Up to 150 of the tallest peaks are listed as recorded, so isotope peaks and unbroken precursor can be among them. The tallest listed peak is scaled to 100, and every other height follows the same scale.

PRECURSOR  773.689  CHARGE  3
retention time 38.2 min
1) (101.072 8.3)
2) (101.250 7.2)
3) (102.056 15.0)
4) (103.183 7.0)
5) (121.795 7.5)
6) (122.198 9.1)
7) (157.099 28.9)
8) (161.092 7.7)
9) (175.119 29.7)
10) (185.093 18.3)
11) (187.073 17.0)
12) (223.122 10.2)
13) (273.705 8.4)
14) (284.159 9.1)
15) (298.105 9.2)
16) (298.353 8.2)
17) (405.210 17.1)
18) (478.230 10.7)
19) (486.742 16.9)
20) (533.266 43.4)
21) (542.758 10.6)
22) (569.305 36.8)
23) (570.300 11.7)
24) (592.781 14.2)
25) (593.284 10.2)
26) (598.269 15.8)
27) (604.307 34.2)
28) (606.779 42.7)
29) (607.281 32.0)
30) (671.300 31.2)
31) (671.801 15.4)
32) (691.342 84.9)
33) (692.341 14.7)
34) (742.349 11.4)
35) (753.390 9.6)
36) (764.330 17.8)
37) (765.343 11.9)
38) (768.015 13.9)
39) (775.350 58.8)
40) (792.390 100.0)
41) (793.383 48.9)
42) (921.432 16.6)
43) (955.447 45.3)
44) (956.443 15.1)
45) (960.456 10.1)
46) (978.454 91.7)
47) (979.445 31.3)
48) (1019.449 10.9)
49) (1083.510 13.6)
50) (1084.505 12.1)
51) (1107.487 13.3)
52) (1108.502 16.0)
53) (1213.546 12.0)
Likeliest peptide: SPVERPSSDQEEGETSAQTER
Confidence: 0.99
Competing matches: none in contention
Modified residues: none; Elemental formula: C91H147N29O42; Calculated mass: 2318.0258 Da; Explained intensity: 77%; Bonds covered: 15 of 20; Protein: E3 ubiquitin-protein ligase AMFR (AMFR, Q9UKV5); Species: Homo sapiens; Measured neutral mass: 2318.045 Da; Stretches of unproven order: S1-P2, E4-R5, P6-S7, S8-D9, T19-E20
Fragment ions: 792.39 is y7 | 978.45 is y9 | 691.34 is y6 | 775.35 is y7-NH3 | 955.45 is b9 | 533.27 is y4 | 606.78 is b11²⁺ | 569.31 is b5 | 604.31 is y5 | 607.28 is b11²⁺ isotope | 671.30 is b12²⁺ | 175.12 is y1 | 157.10 is a2 | 185.09 is b2 | 764.33 is b14²⁺ | 405.21 is y3 | 187.07 is int(EG) | 921.43 is y8 | 598.27 is b11-NH3²⁺ | 671.80 is b12²⁺ isotope | 956.44 is b9 isotope | 102.06 is immonium E | 692.34 is y6 isotope | 768.02 is p-NH3³⁺ | 1083.51 is b10 | 1107.49 is y10 | 1084.51 is b10 isotope | 478.23 is b9²⁺ | 960.46 is y9-H2O | 753.39 is b7 | 284.16 is b3 | 101.07 is immonium Q

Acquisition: Sampled organism(s): Homo sapiens. Conditions of this sample: method: Q Exactive, LC-MS/MS. The technique used to fragment the peptides was HCD.